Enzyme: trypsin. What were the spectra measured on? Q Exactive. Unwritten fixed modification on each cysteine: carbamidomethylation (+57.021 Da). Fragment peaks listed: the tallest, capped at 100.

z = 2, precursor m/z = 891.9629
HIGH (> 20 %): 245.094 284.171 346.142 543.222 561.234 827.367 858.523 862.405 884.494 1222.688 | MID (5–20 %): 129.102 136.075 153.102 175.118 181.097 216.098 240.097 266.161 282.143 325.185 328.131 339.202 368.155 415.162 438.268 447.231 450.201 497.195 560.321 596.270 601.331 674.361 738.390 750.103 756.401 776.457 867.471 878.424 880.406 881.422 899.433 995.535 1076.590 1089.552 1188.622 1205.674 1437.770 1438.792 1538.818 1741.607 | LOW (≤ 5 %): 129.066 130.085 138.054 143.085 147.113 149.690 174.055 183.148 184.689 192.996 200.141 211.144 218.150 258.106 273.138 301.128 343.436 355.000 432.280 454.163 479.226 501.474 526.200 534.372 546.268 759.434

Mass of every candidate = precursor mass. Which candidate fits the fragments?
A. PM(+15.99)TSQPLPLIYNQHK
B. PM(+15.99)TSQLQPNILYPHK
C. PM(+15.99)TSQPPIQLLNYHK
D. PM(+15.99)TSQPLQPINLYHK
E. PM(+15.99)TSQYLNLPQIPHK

Answer: D, PM(+15.99)TSQPLQPINLYHK. Looking at matched b and y ions, we get 8 for A, 10 for B, 10 for C, 13 for D and 8 for E.

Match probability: 0.98
Assigned peaks: 129.102 (y1-H2O+), 130.085 (y1-NH3+), 136.075 (immonium Y), 147.113 (y1+), 181.097 (b2-CH4SO+), 183.148 (internal PL-CO), 211.144 (internal PL), 216.098 (internal SQ), 245.094 (b2+), 266.161 (y2-H2O+), 282.143 (b3-CH4SO+), 284.171 (y2+), 301.128 (internal YH), 325.185 (internal PIN), 328.131 (b3-H2O+), 339.202 (internal QPL), 346.142 (b3+), 415.162 (b4-H2O+), 438.268 (internal PINL), 447.231 (y3+), 543.222 (b5-H2O+), 560.321 (y4+), 561.234 (b5+), 601.331 (internal PINLY), 674.361 (y5+), 738.390 (internal PINLYH), 867.471 (y7-NH3+), 881.422 (b8-H2O+), 884.494 (y7+), 899.433 (b8+), 995.535 (y8-NH3+), 1205.674 (y10-NH3+), 1222.688 (y10+), 1437.770 (y12+), 1538.818 (y13+)